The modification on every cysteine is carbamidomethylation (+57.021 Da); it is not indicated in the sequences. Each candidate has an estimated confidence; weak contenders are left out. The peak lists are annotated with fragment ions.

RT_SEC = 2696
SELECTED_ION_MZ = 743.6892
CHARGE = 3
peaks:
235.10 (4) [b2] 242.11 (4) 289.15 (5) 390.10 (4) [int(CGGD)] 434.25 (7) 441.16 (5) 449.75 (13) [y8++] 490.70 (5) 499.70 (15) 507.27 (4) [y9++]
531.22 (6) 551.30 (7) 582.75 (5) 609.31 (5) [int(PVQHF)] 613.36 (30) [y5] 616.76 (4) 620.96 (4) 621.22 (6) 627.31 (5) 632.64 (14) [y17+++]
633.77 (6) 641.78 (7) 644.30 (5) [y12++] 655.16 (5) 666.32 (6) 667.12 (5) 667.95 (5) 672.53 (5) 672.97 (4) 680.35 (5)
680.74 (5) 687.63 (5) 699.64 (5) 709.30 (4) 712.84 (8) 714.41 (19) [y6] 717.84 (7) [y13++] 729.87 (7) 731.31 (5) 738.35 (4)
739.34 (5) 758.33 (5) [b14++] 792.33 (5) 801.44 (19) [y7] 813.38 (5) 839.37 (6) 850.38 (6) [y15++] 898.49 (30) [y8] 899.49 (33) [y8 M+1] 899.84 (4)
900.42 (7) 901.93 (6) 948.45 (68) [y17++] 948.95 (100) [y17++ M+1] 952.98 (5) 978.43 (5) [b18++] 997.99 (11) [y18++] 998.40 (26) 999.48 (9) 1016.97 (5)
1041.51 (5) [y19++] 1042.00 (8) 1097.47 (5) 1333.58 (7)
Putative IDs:
1. FSVPVQHFCGGDPSTPIEVR - very strong, 99%
Mods: only the fixed ones | Chemical formula: C99H149N27O30S | Monoisotopic mass: 2228.0684 Da | Precursor mass error: -10.2 ppm | Explained intensity: 59% | Cleavages seen: 12 of 19 | Neutral mass: 2228.046 Da | Order taken from the database: P4-V5, Q6-H7, C9-G11, P16-E18, V19-R20

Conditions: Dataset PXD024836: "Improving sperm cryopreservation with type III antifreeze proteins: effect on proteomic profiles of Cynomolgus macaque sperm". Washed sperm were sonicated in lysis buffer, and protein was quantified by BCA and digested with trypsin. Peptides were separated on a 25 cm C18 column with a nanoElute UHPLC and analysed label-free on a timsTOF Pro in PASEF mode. Sample conditions: organism: Macaca fascicularis; material: sperm. Enzyme used for proteolysis: trypsin. Which instrument? timsTOF Pro.